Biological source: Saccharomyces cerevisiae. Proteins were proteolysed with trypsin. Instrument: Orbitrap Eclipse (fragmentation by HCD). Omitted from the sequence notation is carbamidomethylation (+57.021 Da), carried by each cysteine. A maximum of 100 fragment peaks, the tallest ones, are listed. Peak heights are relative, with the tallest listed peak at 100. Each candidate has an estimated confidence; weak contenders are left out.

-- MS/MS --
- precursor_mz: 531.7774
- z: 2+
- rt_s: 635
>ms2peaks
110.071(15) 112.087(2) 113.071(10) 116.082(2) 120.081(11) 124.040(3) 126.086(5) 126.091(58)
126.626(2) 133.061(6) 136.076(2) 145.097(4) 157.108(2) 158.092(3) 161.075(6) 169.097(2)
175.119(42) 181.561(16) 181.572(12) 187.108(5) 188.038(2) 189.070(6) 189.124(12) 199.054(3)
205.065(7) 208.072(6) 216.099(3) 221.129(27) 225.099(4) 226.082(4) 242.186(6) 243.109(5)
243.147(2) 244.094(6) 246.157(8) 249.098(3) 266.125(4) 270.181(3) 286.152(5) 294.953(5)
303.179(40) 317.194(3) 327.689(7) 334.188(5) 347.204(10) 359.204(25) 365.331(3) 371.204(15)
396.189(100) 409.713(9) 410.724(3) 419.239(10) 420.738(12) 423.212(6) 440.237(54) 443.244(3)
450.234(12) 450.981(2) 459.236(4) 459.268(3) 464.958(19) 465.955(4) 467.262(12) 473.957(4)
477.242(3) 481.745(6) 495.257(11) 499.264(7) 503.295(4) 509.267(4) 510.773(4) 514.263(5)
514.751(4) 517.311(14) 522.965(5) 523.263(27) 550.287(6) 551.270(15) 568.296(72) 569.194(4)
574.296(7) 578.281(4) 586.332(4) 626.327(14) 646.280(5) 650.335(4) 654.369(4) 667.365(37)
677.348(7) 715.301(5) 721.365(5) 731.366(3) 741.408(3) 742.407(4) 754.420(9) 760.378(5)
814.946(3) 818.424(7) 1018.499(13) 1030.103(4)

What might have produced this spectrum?
1. (pyro)-QNK(ac)VQHQR	99%

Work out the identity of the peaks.
175.119 -> y1 | 303.179 -> y2 | 440.237 -> y3 | 568.296 -> y4 | 667.365 -> y5 | 334.188 -> y5++ | 419.239 -> y6++ | 226.082 -> b2 | 396.189 -> b3 | 495.257 -> b4 | 760.378 -> b6 | 157.108 -> y1-H2O | 158.092 -> y1-NH3 | 286.152 -> y2-NH3 | 423.212 -> y3-NH3 | 550.287 -> y4-H2O | 551.270 -> y4-NH3 | 650.335 -> y5-NH3 | 410.724 -> y6-NH3++ | 208.072 -> b2-H2O | 477.242 -> b4-H2O | 467.262 -> a4 | 523.263 -> parent-NH3++ | 242.186 -> internal K(ac)V-CO | 266.125 -> internal QH | 270.181 -> internal K(ac)V | 110.071 -> immonium H | 112.087 -> immonium R-NH3 | 126.091 -> immonium K(ac)-NH3

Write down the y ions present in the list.
y1, y2, y3, y4, y5 and y6.

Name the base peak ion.
m/z 396.189 represents b3, namely the first 3 residues (QNK), charge 1+.

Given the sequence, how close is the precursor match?
The computed m/z is 531.7756; the error is therefore +3.4 ppm.

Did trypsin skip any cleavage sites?
Count: 0.